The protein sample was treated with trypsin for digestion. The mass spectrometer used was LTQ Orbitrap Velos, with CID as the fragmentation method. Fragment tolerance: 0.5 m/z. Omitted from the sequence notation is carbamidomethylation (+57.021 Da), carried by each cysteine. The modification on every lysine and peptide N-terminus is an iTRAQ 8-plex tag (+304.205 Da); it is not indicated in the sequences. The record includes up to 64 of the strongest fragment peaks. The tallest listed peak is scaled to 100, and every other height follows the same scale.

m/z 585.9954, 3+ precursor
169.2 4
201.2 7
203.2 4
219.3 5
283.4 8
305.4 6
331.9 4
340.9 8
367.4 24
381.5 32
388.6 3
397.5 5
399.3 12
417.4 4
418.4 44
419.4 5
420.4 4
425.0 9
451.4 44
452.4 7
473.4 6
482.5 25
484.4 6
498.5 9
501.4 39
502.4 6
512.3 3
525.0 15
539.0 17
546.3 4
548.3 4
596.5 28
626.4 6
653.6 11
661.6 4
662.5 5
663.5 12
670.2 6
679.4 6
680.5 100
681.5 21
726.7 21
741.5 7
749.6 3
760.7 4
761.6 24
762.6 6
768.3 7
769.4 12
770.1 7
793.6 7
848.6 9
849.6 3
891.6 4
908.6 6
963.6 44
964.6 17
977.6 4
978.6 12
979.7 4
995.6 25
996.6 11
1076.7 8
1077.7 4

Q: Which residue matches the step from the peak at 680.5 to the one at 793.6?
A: The difference is 113.1, which corresponds to leucine or isoleucine (L/I), residue mass 113.1.

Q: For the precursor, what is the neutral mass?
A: The neutral mass is 1754.964 Da, from (m/z − 1.00728) × 3.

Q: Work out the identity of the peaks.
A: {"451.4": "y1 +K", "680.5": "y3 +ND", "340.9": "y3^2", "793.6": "y4 +I", "397.5": "y4^2", "908.6": "y5 +D", "995.6": "y6 +S", "498.5": "y6^2", "596.5": "y8^2 +PV", "670.2": "y9^2 +M(+15.99)", "418.4": "b1 +L", "761.6": "b4 +M(+15.99)PV", "381.5": "b4^2", "848.6": "b5 +S", "425.0": "b5^2", "963.6": "b6 +D", "482.5": "b6^2", "1076.7": "b7 +I", "653.6": "b9^2 +ND", "663.5": "y3-NH3", "977.6": "y6-H2O", "978.6": "y6-NH3", "473.4": "b6-H2O^2", "539.0": "b7^2 or y7-H2O^2", "419.4": "b1 13C", "452.4": "y1 13C", "681.5": "y3 13C", "762.6": "b4 13C", "849.6": "b5 13C", "964.6": "b6 13C", "979.7": "y6-NH3 13C", "996.6": "y6 13C"}

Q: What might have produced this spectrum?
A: LM(+15.99)PVSDINDK (99%)

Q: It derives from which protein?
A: Amidophosphoribosyltransferase (Ppat, P35433, Rattus norvegicus), residues 211 to 220.

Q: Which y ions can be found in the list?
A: y1, y3, y4, y5, y6, y8 and y9.

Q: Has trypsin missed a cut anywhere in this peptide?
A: There are none.

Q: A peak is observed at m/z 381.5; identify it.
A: m/z: 381.5 | Ion: b4^2 | Description: the first 4 residues (LMPV), charge 2+